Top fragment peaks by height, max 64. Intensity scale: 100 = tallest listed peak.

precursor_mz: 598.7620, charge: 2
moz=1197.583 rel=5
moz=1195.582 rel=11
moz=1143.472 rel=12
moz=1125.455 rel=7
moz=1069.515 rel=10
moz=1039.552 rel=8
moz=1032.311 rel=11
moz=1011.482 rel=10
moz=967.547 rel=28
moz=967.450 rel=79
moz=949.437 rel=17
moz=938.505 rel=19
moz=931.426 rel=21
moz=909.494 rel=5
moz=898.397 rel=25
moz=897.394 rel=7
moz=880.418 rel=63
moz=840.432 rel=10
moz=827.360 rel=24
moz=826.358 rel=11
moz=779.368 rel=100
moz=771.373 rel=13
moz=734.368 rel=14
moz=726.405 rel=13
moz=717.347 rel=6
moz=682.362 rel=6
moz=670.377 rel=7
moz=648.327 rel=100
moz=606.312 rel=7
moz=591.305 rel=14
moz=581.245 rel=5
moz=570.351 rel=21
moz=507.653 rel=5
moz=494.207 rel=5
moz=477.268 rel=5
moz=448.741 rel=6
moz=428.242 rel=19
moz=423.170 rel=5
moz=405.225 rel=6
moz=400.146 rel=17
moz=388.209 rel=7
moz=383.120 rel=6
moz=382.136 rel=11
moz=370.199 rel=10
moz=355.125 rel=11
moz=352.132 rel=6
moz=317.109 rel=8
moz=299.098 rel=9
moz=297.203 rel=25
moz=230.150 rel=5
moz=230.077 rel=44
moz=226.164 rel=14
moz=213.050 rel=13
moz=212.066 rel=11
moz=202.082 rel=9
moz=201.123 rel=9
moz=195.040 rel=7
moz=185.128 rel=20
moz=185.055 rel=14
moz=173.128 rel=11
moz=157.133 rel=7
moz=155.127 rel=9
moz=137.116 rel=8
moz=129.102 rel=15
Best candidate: DNSTMGYMAAK(+8)
Match confidence: firm
Could also be: nothing close
Modifications: a heavy SILAC label on K11; Formula: C42[13C]6H77N11[15N]2O18S2; Calculated mass: 1195.5093 Da; Mass error: +0.1 ppm; Bonds covered: 9 of 10; Species: Homo sapiens
Explained peaks: 137.116 = y1-H2O; 155.127 = y1; 202.082 = a2; 212.066 = b2-H2O; 213.050 = b2-NH3; 226.164 = y2; 230.077 = b2; 297.203 = y3; 299.098 = b3-H2O; 317.109 = b3; 352.132 = MGY internal; 400.146 = b4-H2O; 423.170 = GYMA internal; 428.242 = y4; 591.305 = y5; 648.327 = y6; 779.368 = y7; 880.418 = y8; 949.437 = y9-H2O; 967.450 = y9

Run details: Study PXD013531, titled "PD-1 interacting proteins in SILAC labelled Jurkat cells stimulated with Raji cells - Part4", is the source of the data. The biological material was derived from Homo sapiens. Conditions of this sample: strain: Jurkat T cells with heavy-labelled Raji B cells; material: PD-1-OST affinity-purified complexes from cell lysate; extract: Strep-Tactin affinity purification. The proteins had been digested by trypsin. For these measurements the instrument was Orbitrap Fusion Lumos. These are deconvoluted peaks, so an ion of higher charge, the precursor included, can appear at its 1+ m/z.